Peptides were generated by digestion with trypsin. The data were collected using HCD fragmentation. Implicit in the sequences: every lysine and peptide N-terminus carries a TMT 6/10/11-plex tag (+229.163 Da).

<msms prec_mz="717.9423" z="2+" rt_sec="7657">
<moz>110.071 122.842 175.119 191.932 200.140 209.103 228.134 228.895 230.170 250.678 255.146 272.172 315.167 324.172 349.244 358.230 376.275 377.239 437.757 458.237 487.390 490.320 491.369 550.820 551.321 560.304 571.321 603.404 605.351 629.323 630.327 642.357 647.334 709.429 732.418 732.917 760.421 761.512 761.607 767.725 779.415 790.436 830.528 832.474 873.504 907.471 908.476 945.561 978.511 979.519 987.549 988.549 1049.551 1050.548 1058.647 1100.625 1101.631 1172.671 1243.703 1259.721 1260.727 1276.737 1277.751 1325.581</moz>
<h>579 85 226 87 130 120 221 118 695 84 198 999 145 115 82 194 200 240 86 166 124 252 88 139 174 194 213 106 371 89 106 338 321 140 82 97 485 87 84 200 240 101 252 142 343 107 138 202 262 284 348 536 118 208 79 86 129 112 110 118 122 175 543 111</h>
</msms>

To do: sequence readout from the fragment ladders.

A neutral mass of 1433.870 Da follows from the precursor at m/z 717.9423 with charge 2+.

y series | from C-terminus | start H2O + H+ (19.018):
y1 376.275: +357.257 = K(+229.16)
y3 603.404: +227.129 = a gap (could be A + R, or L/I + N, or Q + V, in either order)
y5 830.528: +227.124 = a gap (could be A + R, or L/I + N, or Q + V, in either order)
y7 1058.647: +228.119 = a gap (could be D + L/I, or E + V, in either order)
Mass difference, last y ion to MH+: 376.23 = F with the terminal +229.16

b-ion ladder, read starting at the N-terminus, from a single proton (1.007):
b1 377.239: +376.232 = F with the terminal +229.16
b2 490.320: +113.081 = L/I
b3 605.351: +115.031 = D
b5 832.474: +227.123 = a gap (could be A + R, or L/I + N, or Q + V, in either order)
b6 945.561: +113.087 = L/I
From the final b ion to the whole peptide (MH+ minus water): 471.31 = a gap (could be K(+229.16) + N, in either order)

b 945.561 plus y 376.275 differs from the neutral mass plus two protons by 114.05 = N

So far the sequence reads FLD[gap 227.123]LNK, with masses in place of the unread parts. Leu and Ile weigh the same, so both are written L.

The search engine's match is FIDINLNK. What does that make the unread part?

227.123: IN, 227.127 by calculation
Its calculated mass is 1433.865 Da, and the precursor gives 1433.870.

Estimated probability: 99%
Ion assignments: 230.170 is intact tag | 605.351 is b3 | 490.320 is b2 | 830.528 is y5 | 377.239 is b1 | 945.561 is b6 | 376.275 is y1 | 832.474 is b5 | 709.429 is parent-NH3^2 | 603.404 is y3 | 349.244 is a1 | 1058.647 is y7